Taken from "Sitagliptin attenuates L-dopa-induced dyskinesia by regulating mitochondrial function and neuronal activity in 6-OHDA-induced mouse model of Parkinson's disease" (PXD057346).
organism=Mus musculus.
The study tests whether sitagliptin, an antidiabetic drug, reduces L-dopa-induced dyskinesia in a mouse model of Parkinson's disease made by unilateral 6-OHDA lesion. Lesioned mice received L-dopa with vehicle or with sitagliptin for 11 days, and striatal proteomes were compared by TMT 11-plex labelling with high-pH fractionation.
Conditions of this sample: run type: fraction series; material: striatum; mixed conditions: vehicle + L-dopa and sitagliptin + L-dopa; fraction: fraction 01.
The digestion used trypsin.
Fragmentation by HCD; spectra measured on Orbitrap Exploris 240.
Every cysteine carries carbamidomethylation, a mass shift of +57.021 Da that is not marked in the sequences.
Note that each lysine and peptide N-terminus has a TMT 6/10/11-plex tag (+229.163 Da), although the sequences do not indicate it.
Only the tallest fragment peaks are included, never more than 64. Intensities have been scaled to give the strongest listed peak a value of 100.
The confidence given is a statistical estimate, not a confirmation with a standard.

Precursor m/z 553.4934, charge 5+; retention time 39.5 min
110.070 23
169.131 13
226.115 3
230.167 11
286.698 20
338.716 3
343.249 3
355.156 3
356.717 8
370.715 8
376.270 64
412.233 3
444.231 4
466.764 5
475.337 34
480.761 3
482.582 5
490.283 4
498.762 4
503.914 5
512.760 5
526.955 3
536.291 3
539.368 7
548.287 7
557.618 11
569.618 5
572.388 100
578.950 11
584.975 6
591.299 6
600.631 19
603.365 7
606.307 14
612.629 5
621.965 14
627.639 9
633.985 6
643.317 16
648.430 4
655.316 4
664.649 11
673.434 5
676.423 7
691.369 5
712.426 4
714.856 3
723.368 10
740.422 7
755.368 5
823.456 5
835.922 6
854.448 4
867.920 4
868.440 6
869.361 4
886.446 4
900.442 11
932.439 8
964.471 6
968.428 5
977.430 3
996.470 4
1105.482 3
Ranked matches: {"LM(+15.99)LHM(+15.99)HVDRDPQEQVTPVK": "99%"}
Modified residues: oxidation on M2 and oxidation on M5
Chemical formula: C114[13C]8H201N31[15N]2O35S2
Theoretical neutral mass: 2762.4613 Da
Precursor error: -11.1 ppm
Matched intensity: 62%
Bonds covered: 14 of 18
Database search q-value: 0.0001
Protein: Inositol 1,4,5-trisphosphate-gated calcium channel ITPR1 (Itpr1, P11881)
Organism: Mus musculus
Precursor neutral mass: 2762.431 Da
Order not shown by the fragments: V7-D10, P11-Q12
Peak labels: H immonium at 110.070 | PQ internal at 226.115 | cleaved tag at 230.167 | y3++ at 286.698 | b1 at 343.249 | PQE internal at 355.156 | b4++ at 370.715 | y1 at 376.270 | b5++ at 444.231 | y2 at 475.337 | b2 at 490.283 | b10+++ at 503.914 | b6++ at 512.760 | b3-CH4SO at 539.368 | y3 at 572.388 | b12+++ at 578.950 | b3 at 603.365 | b13+++ at 621.965 | b14+++ at 664.649 | y4 at 673.434 | b4-CH4SO at 676.423 | a4 at 712.426 | b4 at 740.422 | b10++ at 755.368 | b5-CH4SO at 823.456 | b12++ at 867.920 | b13++ at 932.439 | b14++ at 996.470